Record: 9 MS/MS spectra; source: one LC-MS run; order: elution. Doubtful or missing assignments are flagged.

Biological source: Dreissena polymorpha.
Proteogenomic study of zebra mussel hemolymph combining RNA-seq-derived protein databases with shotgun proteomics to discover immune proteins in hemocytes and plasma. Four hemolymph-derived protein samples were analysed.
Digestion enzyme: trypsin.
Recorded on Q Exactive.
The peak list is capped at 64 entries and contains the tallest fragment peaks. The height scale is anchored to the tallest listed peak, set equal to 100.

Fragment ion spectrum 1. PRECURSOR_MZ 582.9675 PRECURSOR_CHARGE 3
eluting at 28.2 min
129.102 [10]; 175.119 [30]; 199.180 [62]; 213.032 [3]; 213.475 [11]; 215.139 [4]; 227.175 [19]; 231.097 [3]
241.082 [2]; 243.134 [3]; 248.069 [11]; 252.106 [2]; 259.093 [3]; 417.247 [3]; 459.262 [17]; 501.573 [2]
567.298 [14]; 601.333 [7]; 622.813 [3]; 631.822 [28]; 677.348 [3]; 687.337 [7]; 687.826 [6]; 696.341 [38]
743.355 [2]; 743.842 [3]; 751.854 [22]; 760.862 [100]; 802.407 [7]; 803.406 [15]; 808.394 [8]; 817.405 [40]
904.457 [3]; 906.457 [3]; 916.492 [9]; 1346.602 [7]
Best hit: LLEYNFSRYC(cam)ILR
Probability correct: 65%
Alternative assignments: LIERERNGEM(ox)INTR - 10%; another sequence or form - 25%
Measured neutral mass: 1745.881 Da
Fragment assignments (first sequence): y1 175.119; y10++ 696.341; y11++ 760.862; y12++ 817.405; b2 227.175; b10 1346.602; y10-H2O++ 687.337; y10-NH3++ 687.826; y11-H2O++ 751.854; y12-H2O++ 808.394; a2 199.180; int. LE-CO 215.139; int. LE 243.134

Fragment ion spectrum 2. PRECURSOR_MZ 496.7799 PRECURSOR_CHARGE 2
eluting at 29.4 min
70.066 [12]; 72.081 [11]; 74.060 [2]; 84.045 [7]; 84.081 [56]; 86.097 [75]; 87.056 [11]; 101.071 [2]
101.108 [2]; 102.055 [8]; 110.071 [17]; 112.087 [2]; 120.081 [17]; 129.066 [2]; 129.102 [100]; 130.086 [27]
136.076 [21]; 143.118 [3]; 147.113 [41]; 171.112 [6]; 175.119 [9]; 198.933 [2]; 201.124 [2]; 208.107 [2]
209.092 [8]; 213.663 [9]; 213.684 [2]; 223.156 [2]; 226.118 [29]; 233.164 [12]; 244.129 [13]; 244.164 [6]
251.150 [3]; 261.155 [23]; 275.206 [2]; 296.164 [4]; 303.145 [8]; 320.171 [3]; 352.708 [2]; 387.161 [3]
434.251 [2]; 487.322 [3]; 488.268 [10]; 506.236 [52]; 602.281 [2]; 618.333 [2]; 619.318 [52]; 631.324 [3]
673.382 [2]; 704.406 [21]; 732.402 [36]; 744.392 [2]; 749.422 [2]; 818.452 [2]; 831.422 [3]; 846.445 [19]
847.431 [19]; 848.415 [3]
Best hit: YRADLLNK
Probability correct: 65%
Alternative assignments: another sequence or form - 35%
Measured neutral mass: 991.545 Da
Fragment assignments: y1 147.113; y2 261.155; y4 487.322; y4++ 244.164; y6 673.382; b2 320.171; b4 506.236; b5 619.318; b6 732.402; b7 846.445; y1-H2O 129.102; y1-NH3 130.086; y2-NH3 244.129; b2-NH3 303.145; a6 704.406; a7 818.452; parent-NH3++ 488.268; K-NH3 immonium 84.081; L/I immonium 86.097; N immonium 87.056; K immonium 101.108; R-NH3 immonium 112.087; Y immonium 136.076

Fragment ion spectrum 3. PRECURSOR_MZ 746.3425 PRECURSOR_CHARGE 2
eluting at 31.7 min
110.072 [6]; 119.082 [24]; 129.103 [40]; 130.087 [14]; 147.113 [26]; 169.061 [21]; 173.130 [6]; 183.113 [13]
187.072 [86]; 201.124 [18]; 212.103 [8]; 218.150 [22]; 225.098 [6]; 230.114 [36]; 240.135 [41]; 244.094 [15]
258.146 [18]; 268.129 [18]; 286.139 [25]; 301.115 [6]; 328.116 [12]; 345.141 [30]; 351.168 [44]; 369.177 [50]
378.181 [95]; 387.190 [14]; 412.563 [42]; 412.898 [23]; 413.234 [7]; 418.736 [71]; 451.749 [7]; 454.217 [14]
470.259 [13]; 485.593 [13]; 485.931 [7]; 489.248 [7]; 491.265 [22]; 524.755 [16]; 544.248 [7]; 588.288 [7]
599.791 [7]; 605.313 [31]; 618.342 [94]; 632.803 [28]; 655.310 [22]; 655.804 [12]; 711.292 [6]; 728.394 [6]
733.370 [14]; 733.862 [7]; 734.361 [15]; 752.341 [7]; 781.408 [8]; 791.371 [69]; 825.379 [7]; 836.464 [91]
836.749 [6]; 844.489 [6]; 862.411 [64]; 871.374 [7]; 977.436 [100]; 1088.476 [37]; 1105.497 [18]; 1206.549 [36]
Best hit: unassigned
Measured neutral mass: 1490.670 Da

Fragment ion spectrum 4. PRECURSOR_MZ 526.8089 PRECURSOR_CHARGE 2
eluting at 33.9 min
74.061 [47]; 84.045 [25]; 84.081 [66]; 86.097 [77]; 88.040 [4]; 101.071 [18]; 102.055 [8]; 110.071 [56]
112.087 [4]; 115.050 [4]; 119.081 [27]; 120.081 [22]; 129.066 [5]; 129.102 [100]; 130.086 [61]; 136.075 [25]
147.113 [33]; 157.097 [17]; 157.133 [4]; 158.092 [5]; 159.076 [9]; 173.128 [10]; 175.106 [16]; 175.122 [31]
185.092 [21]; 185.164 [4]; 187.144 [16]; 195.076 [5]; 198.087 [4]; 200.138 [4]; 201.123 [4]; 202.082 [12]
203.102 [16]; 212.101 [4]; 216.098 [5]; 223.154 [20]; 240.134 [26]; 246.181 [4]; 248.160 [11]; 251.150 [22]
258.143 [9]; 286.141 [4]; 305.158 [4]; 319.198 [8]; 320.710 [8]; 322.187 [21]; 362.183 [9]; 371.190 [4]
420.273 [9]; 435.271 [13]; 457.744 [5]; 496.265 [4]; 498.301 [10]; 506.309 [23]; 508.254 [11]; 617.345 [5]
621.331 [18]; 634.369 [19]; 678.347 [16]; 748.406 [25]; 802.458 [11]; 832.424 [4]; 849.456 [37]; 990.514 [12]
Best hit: HLEQLIATK
Probability correct: 80%
Alternative assignments: another sequence or form - 20%
Measured neutral mass: 1051.603 Da
Fragment assignments: y1 147.113; y2 248.160; y3 319.198; y7 802.458; b2 251.150; b4 508.254; b5 621.331; y1-H2O 129.102; y1-NH3 130.086; b3-H2O 362.183; a2 223.154; int. LEQ 371.190; T immonium 74.061; E-H2O immonium 84.045; K-NH3 immonium 84.081; L/I immonium 86.097; Q immonium 101.071; E immonium 102.055; H immonium 110.071
Apparently also in the isolation window: TTTNQAIFR, 2+, precursor 526.28. Ions: b2 203.102; y2 322.187; y3 435.271; y4 506.309; y5 634.369; y6 748.406; y7 849.456

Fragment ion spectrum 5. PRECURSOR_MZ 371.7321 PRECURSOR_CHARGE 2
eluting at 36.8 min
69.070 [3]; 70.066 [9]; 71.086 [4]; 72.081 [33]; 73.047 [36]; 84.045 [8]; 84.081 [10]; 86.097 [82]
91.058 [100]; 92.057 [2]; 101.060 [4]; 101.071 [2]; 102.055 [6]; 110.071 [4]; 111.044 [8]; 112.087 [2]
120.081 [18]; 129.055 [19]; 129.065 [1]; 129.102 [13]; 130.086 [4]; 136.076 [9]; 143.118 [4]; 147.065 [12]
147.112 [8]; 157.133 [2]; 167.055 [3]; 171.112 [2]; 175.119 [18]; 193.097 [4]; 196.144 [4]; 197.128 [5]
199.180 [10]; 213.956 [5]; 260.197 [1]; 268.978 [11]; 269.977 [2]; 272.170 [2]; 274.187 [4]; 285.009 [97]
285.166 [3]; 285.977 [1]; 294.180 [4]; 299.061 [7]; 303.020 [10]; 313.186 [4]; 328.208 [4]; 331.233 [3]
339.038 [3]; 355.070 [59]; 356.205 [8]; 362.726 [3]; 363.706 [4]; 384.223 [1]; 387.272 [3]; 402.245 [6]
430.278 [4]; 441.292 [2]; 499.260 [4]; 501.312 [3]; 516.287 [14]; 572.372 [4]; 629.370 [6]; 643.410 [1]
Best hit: IAGVNIR
Probability correct: 25%
Alternative assignments: LGLGINR - 15%; another sequence or form - 60%
Measured neutral mass: 741.450 Da
Fragment assignments (first sequence): y1 175.119; y3 402.245; y4 501.312; y6 629.370; a2 157.133; parent-H2O++ 362.726; int. GVNI 384.223; V immonium 72.081; L/I immonium 86.097; R-NH3 immonium 112.087

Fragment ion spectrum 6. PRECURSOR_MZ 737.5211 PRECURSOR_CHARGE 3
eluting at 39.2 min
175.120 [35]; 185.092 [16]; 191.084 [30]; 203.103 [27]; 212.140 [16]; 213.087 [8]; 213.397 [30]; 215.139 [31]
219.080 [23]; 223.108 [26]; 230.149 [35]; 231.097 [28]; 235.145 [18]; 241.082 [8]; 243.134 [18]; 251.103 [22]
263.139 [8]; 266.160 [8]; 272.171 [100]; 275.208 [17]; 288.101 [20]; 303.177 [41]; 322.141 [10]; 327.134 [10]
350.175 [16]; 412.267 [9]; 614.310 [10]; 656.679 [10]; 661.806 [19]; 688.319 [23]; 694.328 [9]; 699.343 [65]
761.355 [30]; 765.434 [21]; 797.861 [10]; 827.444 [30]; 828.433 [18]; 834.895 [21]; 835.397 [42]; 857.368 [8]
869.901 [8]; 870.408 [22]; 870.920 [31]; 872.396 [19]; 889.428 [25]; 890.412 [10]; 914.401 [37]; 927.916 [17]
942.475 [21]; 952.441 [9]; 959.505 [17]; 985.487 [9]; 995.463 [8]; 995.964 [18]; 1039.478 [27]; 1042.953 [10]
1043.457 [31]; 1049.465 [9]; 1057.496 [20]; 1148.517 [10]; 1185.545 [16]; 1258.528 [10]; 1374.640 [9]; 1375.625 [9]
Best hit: none found
Measured neutral mass: 2209.541 Da

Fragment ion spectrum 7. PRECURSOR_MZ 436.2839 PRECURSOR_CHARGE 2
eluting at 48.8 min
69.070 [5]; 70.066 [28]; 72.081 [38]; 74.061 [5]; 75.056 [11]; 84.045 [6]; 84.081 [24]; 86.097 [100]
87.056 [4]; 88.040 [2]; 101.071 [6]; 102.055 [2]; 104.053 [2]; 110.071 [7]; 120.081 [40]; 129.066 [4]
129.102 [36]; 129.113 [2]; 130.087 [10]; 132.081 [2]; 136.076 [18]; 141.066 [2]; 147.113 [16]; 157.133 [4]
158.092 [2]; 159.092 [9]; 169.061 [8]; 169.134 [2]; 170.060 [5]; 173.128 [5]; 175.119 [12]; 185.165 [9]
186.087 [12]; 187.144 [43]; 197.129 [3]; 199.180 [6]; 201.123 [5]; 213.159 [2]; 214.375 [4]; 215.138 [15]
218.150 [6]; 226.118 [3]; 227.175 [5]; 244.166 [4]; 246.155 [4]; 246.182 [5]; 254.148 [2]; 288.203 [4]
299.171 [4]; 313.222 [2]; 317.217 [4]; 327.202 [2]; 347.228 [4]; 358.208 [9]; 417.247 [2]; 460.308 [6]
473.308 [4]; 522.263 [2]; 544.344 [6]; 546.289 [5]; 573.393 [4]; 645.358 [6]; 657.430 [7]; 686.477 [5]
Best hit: TLLAGVVAK
Probability correct: 85%
Alternative assignments: another sequence or form - 15%
Monoisotopic mass: 870.5539 Da
Measured neutral mass: 870.553 Da
Residues whose order the peaks leave open: T1-L2, G5-V6
Fragment assignments: y1 147.113; y2 218.150; y3 317.217; y5 473.308; y6 544.344; y7 657.430; b2 215.138; y1-H2O 129.102; y1-NH3 130.087; y2-NH3 201.123; b2-H2O 197.129; a1 74.061; a2 187.144; int. AG-CO 101.071; int. AG 129.066; int. LL-CO 199.180; int. LL 227.175; int. AGVV 327.202; V immonium 72.081; K-NH3 immonium 84.081; L/I immonium 86.097

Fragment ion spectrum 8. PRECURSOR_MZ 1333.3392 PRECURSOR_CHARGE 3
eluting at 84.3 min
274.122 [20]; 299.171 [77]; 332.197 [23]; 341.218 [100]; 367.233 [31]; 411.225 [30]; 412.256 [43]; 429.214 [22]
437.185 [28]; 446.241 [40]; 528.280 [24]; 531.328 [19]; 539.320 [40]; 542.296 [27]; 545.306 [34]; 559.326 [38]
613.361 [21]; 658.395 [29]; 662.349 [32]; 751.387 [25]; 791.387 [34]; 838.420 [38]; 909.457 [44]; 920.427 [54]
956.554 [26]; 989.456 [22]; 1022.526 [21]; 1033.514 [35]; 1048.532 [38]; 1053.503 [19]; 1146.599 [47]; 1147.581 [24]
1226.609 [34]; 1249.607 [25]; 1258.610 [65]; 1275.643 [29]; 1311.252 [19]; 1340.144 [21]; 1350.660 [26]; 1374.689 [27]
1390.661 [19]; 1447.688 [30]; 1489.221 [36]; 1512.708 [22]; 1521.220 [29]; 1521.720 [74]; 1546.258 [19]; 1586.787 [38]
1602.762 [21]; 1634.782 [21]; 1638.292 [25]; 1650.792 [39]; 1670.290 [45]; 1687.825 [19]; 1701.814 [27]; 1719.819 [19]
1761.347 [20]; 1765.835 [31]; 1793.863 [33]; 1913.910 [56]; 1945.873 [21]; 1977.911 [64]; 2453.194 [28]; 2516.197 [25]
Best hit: none found
Measured neutral mass: 3996.996 Da

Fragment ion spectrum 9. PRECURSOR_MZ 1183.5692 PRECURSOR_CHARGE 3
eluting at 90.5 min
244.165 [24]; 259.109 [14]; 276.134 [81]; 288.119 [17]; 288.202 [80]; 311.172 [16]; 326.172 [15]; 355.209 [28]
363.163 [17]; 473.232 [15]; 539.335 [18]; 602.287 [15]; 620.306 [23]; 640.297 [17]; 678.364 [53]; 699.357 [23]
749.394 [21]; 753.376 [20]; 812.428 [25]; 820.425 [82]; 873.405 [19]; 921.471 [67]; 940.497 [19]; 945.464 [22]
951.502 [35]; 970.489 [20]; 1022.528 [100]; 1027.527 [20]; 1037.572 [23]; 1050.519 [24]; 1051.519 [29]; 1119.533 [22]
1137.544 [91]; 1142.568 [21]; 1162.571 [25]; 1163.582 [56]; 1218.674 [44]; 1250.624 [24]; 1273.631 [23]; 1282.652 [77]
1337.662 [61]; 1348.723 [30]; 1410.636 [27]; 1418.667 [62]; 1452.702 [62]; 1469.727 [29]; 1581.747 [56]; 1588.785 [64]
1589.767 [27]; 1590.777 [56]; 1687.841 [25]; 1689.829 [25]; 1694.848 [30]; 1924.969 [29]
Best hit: none found
Measured neutral mass: 3547.686 Da